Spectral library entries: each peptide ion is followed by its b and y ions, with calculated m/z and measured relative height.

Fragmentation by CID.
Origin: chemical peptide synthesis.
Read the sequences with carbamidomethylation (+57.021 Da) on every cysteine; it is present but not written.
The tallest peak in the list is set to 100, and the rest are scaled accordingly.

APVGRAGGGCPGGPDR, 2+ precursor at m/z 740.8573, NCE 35
268.166;2 [b3]
325.187;2 [b4]
387.199;2 [y3]
436.688;2 [y9^2]
442.214;4 [b10^2]
444.220;3 [y4]
481.288;15 [b5]
501.242;3 [y5]
552.325;7 [b6]
578.767;12 [y12^2]
596.288;3 [b14^2]
598.294;21 [y6]
607.278;11 [y13^2]
609.347;6 [b7]
656.812;8 [y14^2]
666.368;1 [b8]
705.339;14 [y15^2]
723.390;76 [b9]
758.325;7 [y7]
815.346;9 [y8]
872.368;9 [y9]
883.420;18 [b10]
929.389;27 [y10]
980.473;1 [b11]
1000.427;56 [y11]
1037.495;11 [b12]
1094.516;22 [b13]
1156.528;1 [y12]
1191.569;1 [b14]
1306.596;100 [b15]

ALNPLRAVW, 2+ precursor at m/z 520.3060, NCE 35
185.128;9 [b2]
205.097;38 [y1]
299.171;17 [b3]
304.166;4 [y2]
333.208;1 [b6^2]
368.727;1 [b7^2]
371.224;2 [y6^2]
375.203;2 [y3]
396.224;1 [b4]
418.261;24 [b8^2]
428.245;50 [y7^2]
484.787;2 [y8^2]
509.308;2 [b5]
531.304;3 [y4]
644.388;1 [y5]
665.409;5 [b6]
736.446;5 [b7]
741.441;57 [y6]
835.515;100 [b8]
855.484;26 [y7]

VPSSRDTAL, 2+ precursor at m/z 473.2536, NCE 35
197.128;4 [b2]
203.139;1 [y2]
264.150;1 [b5^2]
284.160;1 [b3]
288.161;1 [y5^2]
304.187;1 [y3]
321.664;1 [b6^2]
331.677;1 [y6^2]
371.193;1 [b4]
372.188;1 [b7^2]
375.193;1 [y7^2]
407.706;12 [b8^2]
419.214;1 [y4]
423.719;100 [y8^2]
527.294;1 [b5]
575.315;1 [y5]
642.321;1 [b6]
662.347;2 [y6]
743.368;2 [b7]
749.379;18 [y7]
814.405;5 [b8]
846.432;6 [y8]

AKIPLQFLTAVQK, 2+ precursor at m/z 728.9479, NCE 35
275.171;1 [y2]
313.223;18 [b3]
326.213;1 [b6^2]
330.208;1 [y6^2]
374.240;1 [y3]
410.276;1 [b4]
445.277;3 [y4]
456.289;1 [b8^2]
467.771;1 [y8^2]
523.360;1 [b5]
524.313;1 [y9^2]
542.332;1 [b10^2]
546.325;4 [y5]
572.840;11 [y10^2]
591.866;1 [b11^2]
629.382;28 [y11^2]
651.419;2 [b6]
655.895;1 [b12^2]
659.409;4 [y6]
693.429;2 [y12^2]
798.487;2 [b7]
806.477;8 [y7]
911.571;2 [b8]
934.536;6 [y8]
1012.619;2 [b9]
1047.620;2 [y9]
1083.656;2 [b10]
1144.672;100 [y10]
1182.724;4 [b11]
1257.757;11 [y11]
1310.783;2 [b12]

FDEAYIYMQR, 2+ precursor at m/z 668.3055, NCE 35
263.103;15 [b2]
303.178;9 [y2]
392.145;13 [b3]
434.218;30 [y3]
437.218;1 [y6^2]
463.182;24 [b4]
472.737;1 [y7^2]
537.258;29 [y8^2]
597.281;100 [y4]
626.246;38 [b5]
710.365;74 [y5]
739.330;44 [b6]
873.429;62 [y6]
902.393;19 [b7]
944.466;19 [y7]
1033.434;10 [b8]
1073.508;13 [y8]
1161.492;7 [b9]
1188.535;3 [y9]

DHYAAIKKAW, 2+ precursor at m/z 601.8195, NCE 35
205.097;7 [y1]
253.093;55 [b2]
276.134;11 [y2]
323.208;1 [y5^2]
336.161;1 [b6^2]
394.245;1 [y7^2]
400.208;5 [b7^2]
404.229;21 [y3]
416.156;48 [b3]
464.256;10 [b8^2]
475.777;8 [y8^2]
487.194;19 [b4]
499.775;62 [b9^2]
532.324;22 [y4]
544.306;100 [y9^2]
558.231;26 [b5]
645.408;17 [y5]
671.315;32 [b6]
716.445;27 [y6]
787.482;54 [y7]
799.410;8 [b7]
927.505;17 [b8]
950.546;54 [y8]
998.542;8 [b9]
1087.605;1 [y9]